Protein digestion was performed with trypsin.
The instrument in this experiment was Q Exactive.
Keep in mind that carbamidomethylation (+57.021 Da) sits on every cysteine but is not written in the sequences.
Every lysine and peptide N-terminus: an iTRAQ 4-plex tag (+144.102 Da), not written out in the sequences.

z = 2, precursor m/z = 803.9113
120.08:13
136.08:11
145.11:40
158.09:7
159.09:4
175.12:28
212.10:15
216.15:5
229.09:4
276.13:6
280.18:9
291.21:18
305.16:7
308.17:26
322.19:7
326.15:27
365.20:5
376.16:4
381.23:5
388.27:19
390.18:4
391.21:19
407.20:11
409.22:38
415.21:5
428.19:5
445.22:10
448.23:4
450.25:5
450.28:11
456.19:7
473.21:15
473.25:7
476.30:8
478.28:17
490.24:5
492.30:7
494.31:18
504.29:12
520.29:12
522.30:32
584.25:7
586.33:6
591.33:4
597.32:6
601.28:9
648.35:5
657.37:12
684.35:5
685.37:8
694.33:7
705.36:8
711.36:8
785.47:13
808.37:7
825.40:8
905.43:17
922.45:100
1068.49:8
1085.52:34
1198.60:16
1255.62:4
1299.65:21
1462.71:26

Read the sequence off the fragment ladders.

Precursor record: m/z 803.9113 | charge 2+ | neutral mass 1605.808 Da.

The y series is read from the C-terminus and starts from water plus a proton (19.018):
y1 175.12: +156.10 = R
y2 322.19: +147.07 = F
y3 450.25: +128.06 = Q
y4 597.32: +147.07 = F
y5 711.36: +114.04 = N
y6 825.40: +114.04 = N
y7 922.45: +97.05 = P
y8 1085.52: +163.07 = Y
y9 1198.60: +113.08 = L/I
y10 1299.65: +101.05 = T
What is left from the last y ion to MH+: 307.17 = Y with the terminal +144.10

The b series goes from the N-terminus, and its starting value is a proton (1.007):
b1 308.17: +307.16 = Y with the terminal +144.10
b2 409.22: +101.05 = T
b3 522.30: +113.08 = L/I
b4 685.37: +163.07 = Y

With a calculated mass of 1605.806 Da, YTLYPNNFQFR is the matched peptide. The masses do not tell L from I, so that choice is not read from the ladders.

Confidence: firm, 99%
Annotated peaks: 922.45: y7; 145.11: whole tag; 409.22: b2; 1085.52: y8; 522.30: b3; 175.12: y1; 326.15: internal PNN; 308.17: b1; 1299.65: y10; 391.21: b2-H2O; 494.31: a3; 905.43: y7-NH3; 1198.60: y9; 212.10: internal PN; 473.21: internal PNNF; 120.08: immonium F; 504.29: b3-H2O; 657.37: a4; 136.08: immonium Y; 280.18: a1; 601.28: internal PNNFQ; 685.37: b4; 1068.49: y8-NH3; 711.36: y5; 825.40: y6; 158.09: y1-NH3; 808.37: y6-NH3; 322.19: y2; 694.33: y5-NH3; 305.16: y2-NH3; 597.32: y4; 276.13: internal FQ; 381.23: a2; 450.25: y3; 376.16: internal NNF; 390.18: internal NFQ; 229.09: internal NN